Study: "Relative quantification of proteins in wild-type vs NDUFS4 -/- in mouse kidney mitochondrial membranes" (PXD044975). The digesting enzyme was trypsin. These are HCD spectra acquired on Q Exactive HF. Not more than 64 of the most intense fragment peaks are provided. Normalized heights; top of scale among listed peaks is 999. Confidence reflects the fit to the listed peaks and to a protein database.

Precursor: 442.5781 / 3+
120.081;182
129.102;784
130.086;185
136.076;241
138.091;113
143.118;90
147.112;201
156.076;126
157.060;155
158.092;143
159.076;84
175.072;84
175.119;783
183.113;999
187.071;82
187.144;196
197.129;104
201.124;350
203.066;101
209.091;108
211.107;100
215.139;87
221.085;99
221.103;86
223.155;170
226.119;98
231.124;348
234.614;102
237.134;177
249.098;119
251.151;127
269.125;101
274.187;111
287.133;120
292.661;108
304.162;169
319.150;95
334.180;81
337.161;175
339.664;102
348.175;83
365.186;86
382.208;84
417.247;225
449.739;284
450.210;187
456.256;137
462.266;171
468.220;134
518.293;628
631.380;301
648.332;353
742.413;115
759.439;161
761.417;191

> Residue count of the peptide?
The peptide has 11 residues.

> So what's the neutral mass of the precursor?
The calculation (m/z − 1.00728) × 3 returns 1324.712 Da.

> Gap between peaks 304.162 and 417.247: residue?
Measured gap 113.085 versus residue mass 113.084: a match to leucine or isoleucine (L/I).

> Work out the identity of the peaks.
175.119  y1 +R
304.162  y2 +E
417.247  y3 +I
518.293  y4 +T
631.380  y5 +I
759.439  y6 +Q
203.066  b2 +SD
468.220  b4 +KH
234.614  b4 2+
348.175  b6 2+ +VQ
158.092  y1-NH3
287.133  y2-NH3
742.413  y6-NH3
450.210  b4-H2O
339.664  b6-NH3 2+
175.072  a2

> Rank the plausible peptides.
SDKHVQITIER
ID confidence: confident